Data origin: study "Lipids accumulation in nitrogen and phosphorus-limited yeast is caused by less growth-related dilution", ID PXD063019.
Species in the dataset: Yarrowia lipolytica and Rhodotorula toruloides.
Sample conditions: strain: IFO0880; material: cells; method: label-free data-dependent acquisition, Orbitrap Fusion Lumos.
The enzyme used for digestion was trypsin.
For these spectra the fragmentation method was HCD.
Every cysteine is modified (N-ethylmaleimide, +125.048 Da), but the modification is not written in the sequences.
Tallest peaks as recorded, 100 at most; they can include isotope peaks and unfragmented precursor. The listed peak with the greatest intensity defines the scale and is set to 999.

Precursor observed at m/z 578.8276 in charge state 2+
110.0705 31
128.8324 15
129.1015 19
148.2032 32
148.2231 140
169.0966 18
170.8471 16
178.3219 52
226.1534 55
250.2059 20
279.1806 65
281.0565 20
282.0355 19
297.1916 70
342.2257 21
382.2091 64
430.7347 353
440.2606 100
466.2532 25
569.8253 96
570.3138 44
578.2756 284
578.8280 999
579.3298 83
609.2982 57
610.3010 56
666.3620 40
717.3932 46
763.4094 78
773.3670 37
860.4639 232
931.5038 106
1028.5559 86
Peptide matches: {"KPAPPPEPAPR": 0.99}
Modified residues: none; Molecular formula: C53H85N15O14; Calculated monoisotopic mass: 1155.6400 Da; Explained intensity: 76%; Bond coverage: 6 of 10; Residues whose order the peaks leave open: P6-E7, P8-R11
Identified fragments: precursor^2 578.8280; y8^2 430.7347; y8 860.4639; y9 931.5038; y4 440.2606; precursor-H2O^2 569.8253; y10 1028.5559; precursor^2 13C 579.3298; y7 763.4094; b3 297.1916; b3-H2O 279.1806; y7^2 382.2091; b2 226.1534; b7 717.3932; precursor-NH3^2 570.3138; y6 666.3620; y9^2 466.2532; int PA 169.0966